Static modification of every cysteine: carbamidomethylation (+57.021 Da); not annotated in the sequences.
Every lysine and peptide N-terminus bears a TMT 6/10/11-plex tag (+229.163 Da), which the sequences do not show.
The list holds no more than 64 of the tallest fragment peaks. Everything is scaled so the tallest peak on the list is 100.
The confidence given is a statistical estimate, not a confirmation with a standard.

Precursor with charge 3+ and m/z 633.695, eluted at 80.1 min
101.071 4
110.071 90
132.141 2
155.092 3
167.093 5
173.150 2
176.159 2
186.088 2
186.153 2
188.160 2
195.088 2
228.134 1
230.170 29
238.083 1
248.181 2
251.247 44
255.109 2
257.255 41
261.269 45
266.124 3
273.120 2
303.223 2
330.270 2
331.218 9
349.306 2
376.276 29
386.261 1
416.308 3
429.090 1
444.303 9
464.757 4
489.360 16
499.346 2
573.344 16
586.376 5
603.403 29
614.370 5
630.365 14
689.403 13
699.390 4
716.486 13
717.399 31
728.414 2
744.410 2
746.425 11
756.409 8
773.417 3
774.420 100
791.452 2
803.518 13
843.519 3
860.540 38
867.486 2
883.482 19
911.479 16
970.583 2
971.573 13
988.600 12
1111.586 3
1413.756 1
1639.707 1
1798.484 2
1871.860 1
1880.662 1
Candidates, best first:
* TIEGSGHQGSLNLK [0.99]
Formula: C76[13C]8H141N21[15N]2O26
Calculated monoisotopic mass: 1898.0627 Da
Cleavages seen: 13 of 13
Protein match: Cortactin (MGAL_10B060792, A0A8B6BP95)
Protein positions: 141-154
Peak assignments: {"774.420": "b6", "110.071": "immonium H", "860.540": "y6", "717.399": "b5", "230.170": "cleaved tag", "376.276": "y1", "603.403": "y3", "883.482": "a7", "489.360": "y2", "911.479": "b7", "573.344": "b3", "630.365": "b4", "716.486": "y4", "971.573": "y7-NH3", "689.403": "a5", "803.518": "y5", "988.600": "y7", "746.425": "a6", "331.218": "b1", "444.303": "b2", "756.409": "b6-H2O", "167.093": "internal GH-CO", "586.376": "y3-NH3", "699.390": "b5-H2O", "101.071": "immonium Q", "843.519": "y6-NH3", "416.308": "a2", "266.124": "internal HQ", "970.583": "y7-H2O", "186.088": "internal QG", "303.223": "a1", "195.088": "internal GH", "273.120": "internal QGS", "255.109": "internal QGS-H2O", "228.134": "internal LN"}

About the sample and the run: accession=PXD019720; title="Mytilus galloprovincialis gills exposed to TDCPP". Material from Mytilus galloprovincialis was analysed. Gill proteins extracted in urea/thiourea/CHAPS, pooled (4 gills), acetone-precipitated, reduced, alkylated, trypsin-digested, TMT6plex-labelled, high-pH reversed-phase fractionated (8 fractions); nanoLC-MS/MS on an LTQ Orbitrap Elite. Sample conditions: run type: fraction series; material: gills; mixed conditions: control, solvent control (acetone) and TDCPP 10 µg/L at 7 and 28 days; extract: high pH reversed-phase peptide fraction; fraction: fraction 7. Enzyme: trypsin. What were the spectra measured on? LTQ Orbitrap Elite.